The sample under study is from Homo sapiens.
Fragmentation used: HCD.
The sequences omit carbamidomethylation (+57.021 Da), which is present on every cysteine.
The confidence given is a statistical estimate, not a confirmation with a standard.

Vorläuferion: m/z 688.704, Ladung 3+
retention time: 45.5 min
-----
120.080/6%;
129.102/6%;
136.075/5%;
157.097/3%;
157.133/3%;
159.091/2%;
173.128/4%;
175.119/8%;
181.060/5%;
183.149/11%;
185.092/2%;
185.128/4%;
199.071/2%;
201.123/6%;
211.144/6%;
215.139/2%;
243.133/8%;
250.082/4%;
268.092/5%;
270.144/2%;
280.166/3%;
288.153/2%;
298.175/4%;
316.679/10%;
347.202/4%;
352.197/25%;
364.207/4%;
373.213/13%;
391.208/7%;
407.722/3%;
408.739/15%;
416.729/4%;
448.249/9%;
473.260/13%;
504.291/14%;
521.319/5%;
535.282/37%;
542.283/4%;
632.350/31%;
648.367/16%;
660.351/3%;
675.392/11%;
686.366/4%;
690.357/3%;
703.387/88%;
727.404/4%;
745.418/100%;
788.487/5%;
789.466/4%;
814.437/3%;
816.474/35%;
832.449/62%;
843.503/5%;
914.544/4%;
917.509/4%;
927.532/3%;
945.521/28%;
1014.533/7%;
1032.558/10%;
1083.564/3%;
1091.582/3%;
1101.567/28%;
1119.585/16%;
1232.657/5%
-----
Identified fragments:
ion	m/z
y1	175.119
y3	347.202
y4	448.249
y5	535.282
y6	648.367
y7	745.418
y7^2	373.213
y8	832.449
y8^2	416.729
b3	391.208
b4	504.291
b5	632.350
b5^2	316.679
b6	703.387
b6^2	352.197
b7	816.474
b7^2	408.739
b8	945.521
b8^2	473.260
b10	1119.585
b11	1232.657
b12^2	660.351
y7-18	727.404
y7-18^2	364.207
y8-18	814.437
y8-18^2	407.722
y9-18	927.532
b6-17	686.366
b9-18	1014.533
b10-18	1101.567
a6	675.392
a10	1091.582
parent^2	1032.558
internal SP-28	157.097
internal AL-28	157.133
internal SL-28	173.128
internal PL-28	183.149
internal SP	185.092
internal AL	185.128
internal SL	201.123
internal PL	211.144
internal LE-28	215.139
internal LE	243.133
internal SSL-18	270.144
internal LSP-18	280.166
internal SSL	288.153
internal LSP	298.175
imm. Y	136.075
Candidate sequences:
* RAYLQALESSLSPLSTTAR (confidence 0.99)
PTMs: none | Monoisotopic mass: 2063.1011 Da | Protein match: BBSome complex member BBS1 (BBS1, Q8NFJ9) | Position in protein: 465-483 | Taxon: Homo sapiens | Order taken from the database: R1-Y3, T17-A18